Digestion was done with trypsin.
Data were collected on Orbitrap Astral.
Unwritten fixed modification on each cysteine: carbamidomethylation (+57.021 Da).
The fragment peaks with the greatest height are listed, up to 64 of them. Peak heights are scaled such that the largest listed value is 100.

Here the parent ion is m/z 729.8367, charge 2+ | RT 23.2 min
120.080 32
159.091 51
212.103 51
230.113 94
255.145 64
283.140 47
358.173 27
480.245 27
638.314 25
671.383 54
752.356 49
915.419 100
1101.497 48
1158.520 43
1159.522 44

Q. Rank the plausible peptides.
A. AGTAGWYNSAAFDK
Estimated confidence: 0.99

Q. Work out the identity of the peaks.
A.
- 915.419: y8+
- 230.113: b3+
- 159.091: immonium W
- 212.103: b3-H2O+
- 752.356: y7+
- 1101.497: y9+
- 283.140: b4-H2O+
- 1159.522: y10+ isotope
- 1158.520: y10+
- 120.080: immonium F
- 358.173: b5+
- 480.245: y4+
- 638.314: y6+

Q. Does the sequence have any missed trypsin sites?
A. No site was missed.